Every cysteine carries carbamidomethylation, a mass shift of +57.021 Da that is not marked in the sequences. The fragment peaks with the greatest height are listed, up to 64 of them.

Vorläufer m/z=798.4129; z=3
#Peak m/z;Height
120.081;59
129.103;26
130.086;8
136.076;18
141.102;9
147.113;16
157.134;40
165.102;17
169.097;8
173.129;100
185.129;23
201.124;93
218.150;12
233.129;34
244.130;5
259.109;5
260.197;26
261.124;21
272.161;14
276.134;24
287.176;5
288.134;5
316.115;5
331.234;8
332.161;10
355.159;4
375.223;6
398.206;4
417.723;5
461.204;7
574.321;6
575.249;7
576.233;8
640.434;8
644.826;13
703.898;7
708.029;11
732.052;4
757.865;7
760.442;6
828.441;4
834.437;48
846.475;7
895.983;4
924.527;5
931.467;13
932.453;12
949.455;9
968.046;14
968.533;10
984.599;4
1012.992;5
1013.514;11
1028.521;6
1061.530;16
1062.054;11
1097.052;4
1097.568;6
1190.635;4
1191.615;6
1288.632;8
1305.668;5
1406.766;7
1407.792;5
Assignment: SLAPYAEDLKDKLDPYAQDLK
Match confidence: high, 99%
PTMs: none; Error: +0.3 ppm; Intensity explained: 68%; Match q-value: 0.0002; Observed mass: 2392.217 Da; Order not fixed by the main ion series: S1-L2, P4-Y5, A6-K10, K12-L13, P15-Y16, A17-Q18
Peak annotations: 147.113: y1 +K, 260.197: y2 +L, 375.223: y3 +D, 574.321: y5 +AQ, 834.437: y7 +PY, 417.723: y7^2+, 949.455: y8 +D, 1190.635: y10 +KL, 1305.668: y11 +D, 931.467: y16^2+, 1061.530: y18^2+ +PY, 708.029: y18^3+, 1097.052: y19^2+ +A, 201.124: b2 +SL, 272.161: b3 +A, 129.103: y1-H2O, 130.086: y1-NH3, 1288.632: y11-NH3, 644.826: y11-NH3^2+, 173.129: a2, 141.102: internal AP-CO, 157.134: internal LA-CO, 169.097: internal AP, 185.129: internal LA, 233.129: internal PY-CO, 244.130: internal KD, 261.124: internal PY, 316.115: internal AED, 332.161: internal APY, 461.204: internal PYAE, 575.249: internal PYAQD, 576.233: internal PYAED, 136.076: Imm-Y

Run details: Sample organism: Salmo salar. Sample details: material: blood serum. Peptides were generated by digestion with trypsin. Mass spectrometer Q Exactive, fragmentation HCD.